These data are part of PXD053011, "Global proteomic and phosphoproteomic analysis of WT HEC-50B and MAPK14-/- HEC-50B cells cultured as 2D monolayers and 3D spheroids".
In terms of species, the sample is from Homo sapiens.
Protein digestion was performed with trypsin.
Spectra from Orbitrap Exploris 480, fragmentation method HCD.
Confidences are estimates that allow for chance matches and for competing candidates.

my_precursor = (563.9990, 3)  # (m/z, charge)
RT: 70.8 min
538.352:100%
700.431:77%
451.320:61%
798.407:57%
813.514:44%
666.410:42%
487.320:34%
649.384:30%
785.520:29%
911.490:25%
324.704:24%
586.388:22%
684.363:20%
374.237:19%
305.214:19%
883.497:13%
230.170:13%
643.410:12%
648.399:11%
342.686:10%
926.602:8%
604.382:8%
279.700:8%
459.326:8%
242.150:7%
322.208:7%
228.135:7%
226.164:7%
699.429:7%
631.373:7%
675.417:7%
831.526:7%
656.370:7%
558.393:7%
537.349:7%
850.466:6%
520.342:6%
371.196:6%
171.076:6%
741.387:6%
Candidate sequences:
1. (+304.21)-S(+79.97)LVGGLLQSK(+304.21) [99%]
PTMs: a TMTpro tag on the N-terminus, phosphorylation on S1 and a TMTpro tag on K10
Elemental formula: C60[13C]14H131N14[15N]4O23P
Theoretical neutral mass: 1688.9723 Da
Mass error: +1.7 ppm
Explained intensity: 80%
Cleavages seen: 7 of 9
Source protein: Nuclear pore complex protein Nup98-Nup96 (NUP98, P52948)
Species: Homo sapiens
Measured neutral mass: 1688.975 Da
Residues the ladder does not order: S1-V3
Matched peaks:
451.320,y1
226.164,y1++
538.352,y2
666.410,y3
684.363,b3
741.387,b4
798.407,b5
911.490,b6
520.342,y2-H2O
648.399,y3-H2O
649.384,y3-NH3
324.704,y3-H2O++
487.320,b2-H3PO4
586.388,b3-H3PO4
643.410,b4-H3PO4
700.431,b5-H3PO4
813.514,b6-H3PO4
926.602,b7-H3PO4
656.370,a3
883.497,a6
228.135,int(GGL)
242.150,int(LQ)
305.214,intact tag